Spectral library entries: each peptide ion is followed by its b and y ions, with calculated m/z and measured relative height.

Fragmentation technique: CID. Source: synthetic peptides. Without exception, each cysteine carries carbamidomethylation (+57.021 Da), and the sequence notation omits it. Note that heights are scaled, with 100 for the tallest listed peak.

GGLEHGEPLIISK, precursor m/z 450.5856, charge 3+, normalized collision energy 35
[
147.1128 | 3 = y1
174.1181 | 1 = y3^2
228.1343 | 5 = b3
230.6601 | 7 = y4^2
234.1448 | 4 = y2
247.6215 | 1 = b5^2
276.1323 | 5 = b6^2
287.2021 | 1 = y5^2
335.7285 | 100 = y6^2
340.6536 | 30 = b7^2
347.2289 | 21 = y3
357.1768 | 2 = b4
389.1799 | 21 = b8^2
400.2498 | 1 = y7^2
428.7606 | 9 = y8^2
460.3130 | 35 = y4
494.2358 | 3 = b5
497.2900 | 5 = y9^2
502.2640 | 28 = b10^2
551.2573 | 3 = b6
558.8060 | 5 = b11^2
561.8113 | 42 = y10^2
573.3970 | 9 = y5
602.3220 | 5 = b12^2
618.3533 | 67 = y11^2
670.4498 | 27 = y6
680.2998 | 39 = b7
777.3526 | 2 = b8
799.4924 | 1 = y7
890.4366 | 6 = b9
1003.5208 | 1 = b10
]

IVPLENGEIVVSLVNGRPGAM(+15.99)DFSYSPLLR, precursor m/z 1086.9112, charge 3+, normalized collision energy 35
[
423.2966 | 1 = b4
498.3398 | 11 = y4
552.3392 | 6 = b5
585.3719 | 9 = y5
658.3212 | 1 = y11^2
723.4036 | 2 = b7
735.3583 | 84 = y13^2
748.4352 | 8 = y6
813.4089 | 8 = y14^2
835.4672 | 14 = y7
841.9196 | 39 = y15^2
852.4462 | 21 = b8
895.5121 | 16 = b17^2
948.4753 | 73 = y17^2
965.5302 | 26 = b9
972.5493 | 16 = b19^2
982.5356 | 31 = y8
1005.0173 | 74 = y18^2
1048.5333 | 76 = y19^2
1064.5986 | 36 = b10
1098.0675 | 65 = y20^2
1139.0990 | 14 = b22^2
1147.6017 | 70 = y21^2
1163.6670 | 25 = b11
1204.1438 | 70 = y22^2
1244.5980 | 11 = y10
1250.6991 | 12 = b12
1256.1493 | 7 = b24^2
1268.6650 | 25 = y23^2
1297.1758 | 65 = y24^2
1315.6351 | 3 = y11
1337.6809 | 6 = b25^2
1354.1973 | 100 = y25^2
1363.7832 | 1 = b13
1381.1969 | 8 = b26^2
1418.7185 | 62 = y26^2
1429.7233 | 2 = b27^2
1462.8516 | 17 = b14
1469.7094 | 32 = y13
1475.2606 | 21 = y27^2
1542.8074 | 5 = b29^2
1576.8945 | 3 = b15
1625.8104 | 3 = y14
1790.0171 | 16 = b17
]

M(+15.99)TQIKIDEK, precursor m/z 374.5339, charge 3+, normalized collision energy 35
[
147.1128 | 5 = y1
196.0948 | 1 = y3^2
249.0903 | 4 = b2
252.6368 | 8 = y4^2
276.1554 | 100 = y2
309.6676 | 3 = b5^2
316.6843 | 14 = y5^2
366.2097 | 3 = b6^2
373.2263 | 1 = y6^2
377.1489 | 1 = b3
391.1823 | 9 = y3
423.7231 | 84 = b7^2
437.2556 | 16 = y7^2
487.7795 | 16 = y8^2
488.2444 | 19 = b8^2
490.2330 | 8 = b4
504.2664 | 17 = y4
618.3279 | 3 = b5
632.3614 | 1 = y5
731.4120 | 1 = b6
745.4454 | 1 = y6
846.4390 | 1 = b7
873.5040 | 1 = y7
]

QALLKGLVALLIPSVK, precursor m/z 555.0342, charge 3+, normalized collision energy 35
[
167.1103 | 1 = y3^2
200.1030 | 3 = b2
246.1812 | 2 = y2
272.1787 | 2 = y5^2
277.6867 | 1 = b5^2
306.1974 | 1 = b6^2
313.1870 | 6 = b3
333.2133 | 3 = y3
385.2627 | 12 = y7^2
412.2737 | 9 = b8^2
420.7813 | 8 = y8^2
426.2711 | 12 = b4
430.2660 | 62 = y4
447.7922 | 17 = b9^2
470.3155 | 15 = y9^2
504.3342 | 44 = b10^2
526.8575 | 34 = y10^2
543.3501 | 100 = y5
560.8763 | 12 = b11^2
611.3875 | 3 = b6
617.4183 | 11 = b12^2
619.4158 | 6 = y12^2
656.4341 | 98 = y6
675.9578 | 8 = y13^2
709.4607 | 6 = b14^2
724.4716 | 63 = b7
732.4998 | 24 = y14^2
758.9949 | 4 = b15^2
769.5182 | 32 = y7
823.5400 | 9 = b8
840.5553 | 27 = y8
894.5771 | 9 = b9
939.6237 | 4 = y9
1007.6612 | 4 = b10
1052.7078 | 1 = y10
1109.7292 | 1 = y11
1120.7452 | 1 = b11
1233.8293 | 1 = b12
]

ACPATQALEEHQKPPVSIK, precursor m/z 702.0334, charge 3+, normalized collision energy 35
[
232.0750 | 3 = b2
260.1969 | 1 = y2
272.1787 | 1 = y5^2
329.1278 | 1 = b3
347.2289 | 1 = y3
400.1649 | 1 = b4
446.2973 | 1 = y4
448.7818 | 1 = y8^2
501.2126 | 1 = b5
517.3113 | 1 = y9^2
543.3501 | 1 = y5
581.8326 | 1 = y10^2
629.2712 | 1 = b6
640.4028 | 1 = y6
646.3539 | 1 = y11^2
732.8486 | 1 = b13^2
738.4145 | 1 = y13^2
768.4978 | 1 = y7
802.4437 | 1 = y14^2
813.3923 | 1 = b8
829.9014 | 1 = b15^2
852.9676 | 3 = y15^2
879.4356 | 1 = b16^2
896.5564 | 1 = y8
922.9516 | 1 = b17^2
937.0125 | 100 = y17^2
942.4349 | 1 = b9
979.4937 | 1 = b18^2
1017.0278 | 1 = y18^2
1033.6152 | 1 = y9
1071.4775 | 1 = b10
1162.6578 | 1 = y10
1208.5365 | 1 = b11
1291.7004 | 1 = y11
1336.5950 | 1 = b12
1404.7845 | 1 = y12
1475.8217 | 1 = y13
]

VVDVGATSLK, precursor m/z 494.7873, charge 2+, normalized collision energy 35
[
147.1128 | 1 = y1
199.1441 | 36 = b2
260.1605 | 1 = y5^2
260.1969 | 1 = y2
288.6712 | 1 = y6^2
314.1711 | 24 = b3
338.2054 | 1 = y7^2
347.2289 | 4 = y3
395.7189 | 1 = y8^2
413.2395 | 21 = b4
445.2531 | 1 = y9^2
448.2766 | 6 = y4
470.2609 | 5 = b5
519.3137 | 8 = y5
541.2980 | 4 = b6
576.3351 | 59 = y6
642.3457 | 3 = b7
675.4036 | 20 = y7
729.3777 | 2 = b8
790.4305 | 100 = y8
842.4618 | 2 = b9
889.4989 | 5 = y9
]

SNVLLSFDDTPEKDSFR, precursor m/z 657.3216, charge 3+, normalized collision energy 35
[
202.0822 | 16 = b2
205.1133 | 1 = y3^2
301.1506 | 29 = b3
322.1874 | 1 = y2
326.6743 | 1 = y5^2
391.1956 | 1 = y6^2
409.2194 | 2 = y3
414.2347 | 17 = b4
439.7220 | 1 = y7^2
524.2463 | 1 = y4
527.3188 | 23 = b5
547.7593 | 2 = y9^2
614.3508 | 6 = b6
652.3413 | 1 = y5
678.8069 | 18 = y11^2
722.3230 | 80 = y12^2
761.4192 | 1 = b7
778.8650 | 88 = y13^2
781.3727 | 1 = b14^2
781.3839 | 1 = y6
835.4070 | 100 = y14^2
876.4462 | 3 = b8
878.4366 | 1 = y7
884.9412 | 91 = y15^2
898.4229 | 1 = b16^2
941.9627 | 1 = y16^2
979.4843 | 1 = y8
991.4731 | 2 = b9
1092.5208 | 1 = b10
1094.5112 | 1 = y9
1189.5735 | 1 = b11
1209.5382 | 1 = y10
1318.6161 | 1 = b12
1443.6387 | 1 = y12
]

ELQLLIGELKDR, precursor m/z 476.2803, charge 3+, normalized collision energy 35
[
175.1190 | 1 = y1
209.6241 | 1 = y3^2
243.1339 | 1 = b2
266.1661 | 2 = y4^2
290.1459 | 1 = y2
330.6874 | 5 = y5^2
359.1981 | 70 = y6^2
371.1925 | 1 = b3
415.7402 | 100 = y7^2
418.2408 | 1 = y3
472.2822 | 1 = y8^2
484.2766 | 1 = b4
528.8242 | 36 = y9^2
531.3250 | 2 = y4
569.3475 | 1 = b10^2
592.8535 | 10 = y10^2
597.3607 | 1 = b5
626.8610 | 1 = b11^2
649.3956 | 1 = y11^2
660.3675 | 1 = y5
710.4447 | 1 = b6
717.3890 | 12 = y6
767.4662 | 1 = b7
830.4730 | 1 = y7
896.5088 | 1 = b8
]

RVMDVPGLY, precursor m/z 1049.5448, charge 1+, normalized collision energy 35
[
295.1652 | 1 = y2
352.1867 | 1 = y3
387.2173 | 4 = b3
449.2395 | 4 = y4
502.2442 | 100 = b4
548.3079 | 1 = y5
601.3126 | 19 = b5
698.3654 | 1 = b6
755.3868 | 5 = b7
794.3753 | 1 = y7
868.4709 | 16 = b8
893.4437 | 1 = y8
]

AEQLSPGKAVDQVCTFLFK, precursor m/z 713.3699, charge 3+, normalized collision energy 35
[
201.0870 | 1 = b2
204.1363 | 1 = y3^2
294.1812 | 6 = y2
328.1943 | 1 = y5^2
329.1456 | 12 = b3
406.2191 | 1 = b8^2
407.2653 | 6 = y3
408.2097 | 4 = y6^2
442.2296 | 14 = b4
491.2718 | 4 = b10^2
529.2617 | 22 = b5
548.7853 | 9 = b11^2
554.3337 | 9 = y4
579.2866 | 11 = y9^2
612.8146 | 20 = b12^2
626.3144 | 4 = b6
628.8208 | 4 = y10^2
655.3813 | 13 = y5
662.3488 | 45 = b13^2
664.3394 | 9 = y11^2
683.3359 | 6 = b7
728.3868 | 3 = y12^2
742.3641 | 3 = b14^2
756.8976 | 4 = y13^2
792.8879 | 4 = b15^2
805.4240 | 100 = y14^2
811.4308 | 2 = b8
815.4120 | 56 = y6
848.9400 | 94 = y15^2
866.4222 | 15 = b16^2
882.4680 | 14 = b9
905.4820 | 42 = y16^2
914.4804 | 19 = y7
922.9642 | 20 = b17^2
969.5113 | 28 = y17^2
981.5364 | 11 = b10
996.4984 | 28 = b18^2
1034.0326 | 1 = y18^2
1042.5391 | 10 = y8
1096.5634 | 4 = b11
1157.5659 | 15 = y9
1224.6219 | 2 = b12
1256.6344 | 1 = y10
1323.6903 | 1 = b13
1327.6715 | 1 = y11
1609.8407 | 1 = y14
]

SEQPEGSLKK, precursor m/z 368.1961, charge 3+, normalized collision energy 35
[
138.1075 | 1 = y2^2
147.1128 | 4 = y1
217.0819 | 57 = b2
238.1656 | 1 = y4^2
266.6763 | 13 = y5^2
275.2078 | 2 = y2
331.1976 | 9 = y6^2
345.1405 | 19 = b3
379.7240 | 69 = y7^2
388.2918 | 3 = y3
442.1932 | 3 = b4
443.7533 | 100 = y8^2
475.3239 | 2 = y4
478.7378 | 2 = b9^2
508.2746 | 13 = y9^2
532.3453 | 9 = y5
571.2358 | 2 = b5
628.2573 | 1 = b6
661.3879 | 1 = y6
715.2893 | 1 = b7
758.4407 | 1 = y7
828.3734 | 1 = b8
]

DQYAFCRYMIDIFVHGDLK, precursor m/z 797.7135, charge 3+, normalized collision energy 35
[
244.0928 | 5 = b2
260.1969 | 10 = y2
285.1557 | 1 = y5^2
334.6899 | 1 = y6^2
375.2238 | 1 = y3
407.1561 | 4 = b3
408.2242 | 3 = y7^2
432.2453 | 7 = y4
464.7662 | 7 = y8^2
471.2003 | 1 = b7^2
478.1932 | 6 = b4
522.2797 | 3 = y9^2
552.7320 | 5 = b8^2
569.3042 | 11 = y5
578.8217 | 4 = y10^2
625.2617 | 3 = b5
644.3419 | 4 = y11^2
668.3726 | 13 = y6
674.7943 | 4 = b10^2
725.8736 | 2 = y12^2
732.3077 | 12 = b11^2
788.8498 | 30 = b12^2
815.4410 | 18 = y7
862.3840 | 5 = b13^2
883.9395 | 10 = y14^2
928.5251 | 9 = y8
941.3934 | 2 = b7
957.4737 | 18 = y15^2
980.4476 | 13 = b15^2
992.9922 | 22 = y16^2
1043.5520 | 16 = y9
1066.4718 | 100 = b17^2
1074.5239 | 45 = y17^2
1104.4568 | 3 = b8
1138.5532 | 4 = y18^2
1156.6361 | 7 = y10
1235.4972 | 7 = b9
1287.6765 | 1 = y11
1348.5813 | 2 = b10
1450.7399 | 1 = y12
1463.6083 | 8 = b11
1576.6923 | 2 = b12
1822.8291 | 2 = b14
]

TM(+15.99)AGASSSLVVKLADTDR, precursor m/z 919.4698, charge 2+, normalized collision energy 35
[
290.1459 | 2 = y2
320.1275 | 3 = b3
377.1489 | 2 = b4
391.1936 | 86 = y3
448.1860 | 5 = b5
506.2205 | 30 = y4
535.2181 | 3 = b6
565.3324 | 2 = y10^2
574.8026 | 15 = b12^2
577.2576 | 58 = y5
608.8484 | 2 = y11^2
622.2501 | 12 = b7
631.3447 | 10 = b13^2
652.3644 | 10 = y12^2
690.3417 | 82 = y6
695.8804 | 14 = y13^2
709.2821 | 10 = b8
724.3767 | 12 = b15^2
731.3990 | 14 = y14^2
759.9097 | 34 = y15^2
795.4283 | 74 = y16^2
818.4366 | 100 = y7
822.3662 | 25 = b9
832.4140 | 39 = b17^2
868.9460 | 33 = y17^2
921.4346 | 2 = b10
1016.5735 | 50 = y9
1020.5031 | 25 = b11
1129.6576 | 41 = y10
1148.5980 | 17 = b12
1216.6896 | 46 = y11
1261.6820 | 30 = b13
1303.7216 | 41 = y12
1332.7191 | 29 = b14
1390.7537 | 49 = y13
1447.7461 | 70 = b15
1461.7908 | 16 = y14
1518.8123 | 15 = y15
1548.7938 | 5 = b16
1589.8494 | 15 = y16
1663.8207 | 36 = b17
]

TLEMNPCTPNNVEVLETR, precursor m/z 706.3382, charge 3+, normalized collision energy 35
[
215.1390 | 15 = b2
276.1666 | 11 = y2
309.1845 | 1 = y5^2
344.1816 | 15 = b3
373.7058 | 5 = y6^2
405.2092 | 23 = y3
423.2400 | 8 = y7^2
475.2221 | 15 = b4
480.2614 | 7 = y8^2
518.2933 | 55 = y4
537.2829 | 7 = y9^2
585.8093 | 41 = y10^2
589.2650 | 75 = b5
617.3617 | 51 = y5
636.3331 | 24 = y11^2
686.3178 | 100 = b6
716.3484 | 8 = y12^2
746.4043 | 91 = y6
845.4727 | 21 = y7
846.3484 | 12 = b7
887.4166 | 20 = y15^2
947.3961 | 29 = b8
959.5156 | 38 = y8
1008.4799 | 12 = y17^2
1073.5586 | 10 = y9
1158.4918 | 7 = b10
1170.6113 | 9 = y10
1271.6591 | 1 = y11
1272.5348 | 3 = b11
1371.6031 | 3 = b12
1500.6458 | 2 = b13
]